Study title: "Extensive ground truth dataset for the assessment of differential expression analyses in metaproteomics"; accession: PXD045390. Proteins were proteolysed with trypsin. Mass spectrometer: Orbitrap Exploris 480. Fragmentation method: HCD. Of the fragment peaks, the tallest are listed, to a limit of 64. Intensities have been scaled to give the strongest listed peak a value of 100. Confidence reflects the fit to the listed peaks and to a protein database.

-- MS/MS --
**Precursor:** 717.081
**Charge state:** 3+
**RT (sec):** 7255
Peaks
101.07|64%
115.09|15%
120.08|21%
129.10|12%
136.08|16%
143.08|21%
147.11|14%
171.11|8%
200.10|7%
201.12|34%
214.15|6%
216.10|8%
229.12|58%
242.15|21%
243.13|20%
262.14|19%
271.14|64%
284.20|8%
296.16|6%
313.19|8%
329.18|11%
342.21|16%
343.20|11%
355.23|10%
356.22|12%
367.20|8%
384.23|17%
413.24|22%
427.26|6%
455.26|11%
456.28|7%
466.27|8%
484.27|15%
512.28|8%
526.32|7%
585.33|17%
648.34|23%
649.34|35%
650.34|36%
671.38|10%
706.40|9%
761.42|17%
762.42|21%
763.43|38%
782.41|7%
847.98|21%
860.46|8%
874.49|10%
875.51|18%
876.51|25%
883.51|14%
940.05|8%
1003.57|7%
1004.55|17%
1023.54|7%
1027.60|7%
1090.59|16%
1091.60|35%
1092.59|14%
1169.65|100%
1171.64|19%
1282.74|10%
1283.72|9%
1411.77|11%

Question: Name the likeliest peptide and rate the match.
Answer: AAQLAGLIEIPVIIRDVDDK
Confidence: 0.99
Competing matches: -

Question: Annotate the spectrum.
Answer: 101.07 = immonium Q, 115.09 = a2, 129.10 = y1-18, 143.08 = b2, 147.11 = y1, 242.15 = internal LAG, 262.14 = y2, 271.14 = b3, 284.20 = internal GLI, 313.19 = internal AQL, 355.23 = internal LAGL, 367.20 = b4-17, 384.23 = b4, 413.24 = internal GLIE, 427.26 = a5, 455.26 = b5, 512.28 = b6, 585.33 = y10^2, 706.40 = y12^2, 847.98 = y15^2, 860.46 = y7, 874.49 = y16-18^2, 883.51 = y16^2, 940.05 = y17^2, 1169.65 = y10, 1282.74 = y11, 1411.77 = y12

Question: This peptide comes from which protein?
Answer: Chromosome partitioning protein (parB, Q1MA22, Rhizobium johnstonii), residues 97 to 116 (shared; other genes: 3).

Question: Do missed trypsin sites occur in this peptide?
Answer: The missed-cleavage count is 1, with no cut after R15.